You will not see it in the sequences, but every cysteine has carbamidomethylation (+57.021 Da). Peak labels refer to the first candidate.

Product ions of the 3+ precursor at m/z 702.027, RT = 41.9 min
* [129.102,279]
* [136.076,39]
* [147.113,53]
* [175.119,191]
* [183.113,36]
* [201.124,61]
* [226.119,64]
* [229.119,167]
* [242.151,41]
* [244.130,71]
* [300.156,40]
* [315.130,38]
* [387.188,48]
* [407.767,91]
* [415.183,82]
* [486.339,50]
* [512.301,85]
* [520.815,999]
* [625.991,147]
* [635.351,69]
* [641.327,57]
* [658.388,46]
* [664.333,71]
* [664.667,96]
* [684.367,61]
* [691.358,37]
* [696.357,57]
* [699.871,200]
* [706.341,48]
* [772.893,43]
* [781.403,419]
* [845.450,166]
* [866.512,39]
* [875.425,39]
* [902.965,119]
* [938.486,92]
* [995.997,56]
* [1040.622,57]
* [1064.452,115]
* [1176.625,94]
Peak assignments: Y immonium at 136.076, y1 at 175.119, a2 at 201.124, b2 at 229.119, internal DK at 244.130, b3 at 300.156, a4 at 387.188, y6^2+ at 407.767, b4 at 415.183, y8-NH3^2+ at 512.301, y8^2+ at 520.815, y15^3+ at 625.991, y10^2+ at 635.351, y16^3+ at 664.333, y16^3+ 13C at 664.667, y11-NH3^2+ at 691.358, p-NH3^3+ at 696.357, y11^2+ at 699.871, b6 at 706.341, y12-NH3^2+ at 772.893, y12^2+ at 781.403, y13^2+ at 845.450, y14^2+ at 902.965, y15^2+ at 938.486, y16^2+ at 995.997, y8 at 1040.622, b9 at 1064.452
Matches:
1. LDADKYENDPELEKIRR	confident
Modified residues: none
Monoisotopic mass: 2103.0596 Da
Share of listed intensity explained: 80%
Protein match: Acireductone dioxygenase (ADI1, Q9BV57)
Organism: Homo sapiens

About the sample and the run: Sampled organism(s): Homo sapiens. Sample conditions: clinical group: histologically normal; time: fetal; material: liver; extract: basic reversed-phase peptide fractionation; method: basic reversed-phase fractionation, LTQ Orbitrap Elite; fraction: 11. For digestion, trypsin was used. Ion dissociation was performed by HCD.